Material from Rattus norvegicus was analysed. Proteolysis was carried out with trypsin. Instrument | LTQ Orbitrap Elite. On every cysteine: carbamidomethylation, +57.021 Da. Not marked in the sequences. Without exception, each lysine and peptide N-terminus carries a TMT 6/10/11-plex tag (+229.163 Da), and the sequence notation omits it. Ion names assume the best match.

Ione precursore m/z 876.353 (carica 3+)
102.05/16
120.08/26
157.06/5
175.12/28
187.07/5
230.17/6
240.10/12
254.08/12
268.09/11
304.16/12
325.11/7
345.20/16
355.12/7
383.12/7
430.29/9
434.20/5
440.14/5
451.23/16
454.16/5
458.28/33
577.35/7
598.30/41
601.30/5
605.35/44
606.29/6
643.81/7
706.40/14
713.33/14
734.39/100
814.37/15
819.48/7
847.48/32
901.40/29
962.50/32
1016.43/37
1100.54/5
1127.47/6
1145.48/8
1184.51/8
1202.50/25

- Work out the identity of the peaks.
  [(175.12, "y1 +R"), (304.16, "y2 +E"), (451.23, "y3 +F"), (598.30, "y4 +F"), (713.33, "y5 +D"), (814.37, "y6 +T"), (901.40, "y7 +S"), (1016.43, "y8 +D"), (1145.48, "y9 +E"), (1202.50, "y10 +G"), (345.20, "b1 +D"), (458.28, "b2 +L"), (605.35, "b3 +F"), (734.39, "b4 +E"), (847.48, "b5 +L"), (962.50, "b6 +D"), (434.20, "y3-NH3"), (1127.47, "y9-H2O"), (430.29, "a2"), (577.35, "a3"), (706.40, "a4"), (819.48, "a5"), (187.07, "EG internal"), (102.05, "imm. E"), (120.08, "imm. F"), (230.17, "cleaved tag")]

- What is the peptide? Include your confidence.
  DLFELDS[Phospho]S[Phospho]EGEDSTDFFER
Estimated probability: 99%
Not ruled out: none

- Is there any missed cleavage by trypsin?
  No, none.